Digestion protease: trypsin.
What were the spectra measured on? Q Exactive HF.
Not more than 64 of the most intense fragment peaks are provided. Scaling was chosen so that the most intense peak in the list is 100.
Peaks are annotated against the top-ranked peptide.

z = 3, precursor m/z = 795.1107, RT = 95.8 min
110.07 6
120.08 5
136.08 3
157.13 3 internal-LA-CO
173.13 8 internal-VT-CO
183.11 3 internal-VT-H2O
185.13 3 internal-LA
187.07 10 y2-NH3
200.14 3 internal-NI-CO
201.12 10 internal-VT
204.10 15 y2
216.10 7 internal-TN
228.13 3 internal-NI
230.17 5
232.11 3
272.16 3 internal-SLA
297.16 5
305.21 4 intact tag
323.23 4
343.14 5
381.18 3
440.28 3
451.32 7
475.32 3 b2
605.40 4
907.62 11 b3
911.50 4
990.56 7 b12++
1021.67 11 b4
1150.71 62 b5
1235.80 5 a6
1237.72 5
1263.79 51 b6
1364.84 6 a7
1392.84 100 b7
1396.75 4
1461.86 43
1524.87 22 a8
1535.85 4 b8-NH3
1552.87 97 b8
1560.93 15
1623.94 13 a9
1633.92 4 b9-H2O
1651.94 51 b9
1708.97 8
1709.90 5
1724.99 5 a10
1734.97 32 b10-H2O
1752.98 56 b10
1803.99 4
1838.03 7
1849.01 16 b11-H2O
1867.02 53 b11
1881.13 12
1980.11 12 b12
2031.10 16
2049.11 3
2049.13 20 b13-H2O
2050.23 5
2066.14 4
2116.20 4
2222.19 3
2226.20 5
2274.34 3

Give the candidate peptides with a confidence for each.
[TMTpro]-GIK[TMTpro]NELEC[Carbamidomethyl]VTNISLAN [99%]

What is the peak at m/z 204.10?
That's y2 at m/z 204.10, in other words the last 2 residues (AN), charge 1+.

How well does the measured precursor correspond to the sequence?
We calculate m/z 795.1097, so the error is +1.2 ppm.